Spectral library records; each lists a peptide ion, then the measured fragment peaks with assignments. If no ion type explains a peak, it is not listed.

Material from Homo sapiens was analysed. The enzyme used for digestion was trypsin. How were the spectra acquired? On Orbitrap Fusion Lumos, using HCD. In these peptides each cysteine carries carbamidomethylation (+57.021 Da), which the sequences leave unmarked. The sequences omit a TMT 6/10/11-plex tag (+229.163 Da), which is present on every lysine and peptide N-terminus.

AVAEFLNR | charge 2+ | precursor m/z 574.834
120.081 ... 287 immonium F
158.092 ... 114 y1-NH3
175.119 ... 525 y1
230.170 ... 1000 cleaved tag
272.135 ... 205 y2-NH3
273.212 ... 137 a1
301.207 ... 377 b1
372.280 ... 73 a2
385.220 ... 71 y3-NH3
400.275 ... 236 b2
471.313 ... 206 b3
549.314 ... 362 y4
565.830 ... 70 prec-H2O²⁺
566.321 ... 247 prec-NH3²⁺
572.362 ... 129 a4
600.354 ... 855 b4
678.353 ... 101 y5
719.431 ... 146 a5
747.422 ... 828 b5
749.393 ... 279 y6
848.460 ... 314 y7
860.504 ... 273 b6
Confidence in the match: near certain

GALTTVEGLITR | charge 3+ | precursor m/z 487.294
173.129 ... 120 internal TV-CO
175.119 ... 197 y1
201.123 ... 75 internal TV
230.170 ... 518 cleaved tag
259.140 ... 165 y2-NH3
276.167 ... 296 y2
300.156 ... 63 internal EGL
330.234 ... 64 a2
358.229 ... 436 b2
389.251 ... 268 y3
443.318 ... 101 a3
471.314 ... 471 b3
502.335 ... 119 y4
554.350 ... 396 b4-H2O
559.357 ... 979 y5
572.361 ... 392 b4
645.412 ... 101 a5
655.397 ... 703 b5-H2O
670.388 ... 177 y6-H2O
673.408 ... 682 b5
688.399 ... 1000 y6
772.476 ... 107 b6
787.466 ... 208 y7
888.512 ... 63 y8
958.537 ... 85 b8
Confidence in the match: near certain